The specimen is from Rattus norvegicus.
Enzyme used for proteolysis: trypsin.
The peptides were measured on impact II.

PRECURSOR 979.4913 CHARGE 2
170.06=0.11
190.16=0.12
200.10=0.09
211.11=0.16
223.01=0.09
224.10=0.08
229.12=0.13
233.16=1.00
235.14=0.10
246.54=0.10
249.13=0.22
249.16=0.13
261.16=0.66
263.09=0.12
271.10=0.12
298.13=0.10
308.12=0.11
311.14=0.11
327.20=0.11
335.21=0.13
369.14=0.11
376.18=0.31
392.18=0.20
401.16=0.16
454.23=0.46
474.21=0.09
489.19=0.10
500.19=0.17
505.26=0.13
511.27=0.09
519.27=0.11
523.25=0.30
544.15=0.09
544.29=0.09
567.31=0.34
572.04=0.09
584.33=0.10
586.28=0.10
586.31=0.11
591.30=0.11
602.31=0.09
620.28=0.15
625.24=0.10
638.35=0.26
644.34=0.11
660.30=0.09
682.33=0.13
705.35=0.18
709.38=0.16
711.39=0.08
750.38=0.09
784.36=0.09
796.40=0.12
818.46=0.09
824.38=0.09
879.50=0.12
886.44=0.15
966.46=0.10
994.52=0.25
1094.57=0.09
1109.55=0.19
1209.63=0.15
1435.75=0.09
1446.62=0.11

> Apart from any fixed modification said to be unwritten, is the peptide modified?
No, nothing to report.

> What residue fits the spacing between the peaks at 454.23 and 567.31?
It works out to 113.08, which fits leucine or isoleucine (L/I) (residue mass 113.08).

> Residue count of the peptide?
Residue count: 18.

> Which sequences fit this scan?
FLFDLNVDDGLAALGYSK - firm, 99%

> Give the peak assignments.
a2 = 233.16, b2 = 261.16, y4 = 454.23, b4 = 523.25, y5 = 567.31, y6 = 638.35, y7 = 709.38, b6 = 750.38, y9 = 879.50, y10 = 994.52, y11 = 1109.55, y14 = 1435.75

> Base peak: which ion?
The annotation at m/z 233.16 is a2, which stands for the first 2 residues (FL), charge 1+, minus CO.

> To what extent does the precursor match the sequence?
Referenced to the computed m/z of 979.4989, the error is -7.8 ppm.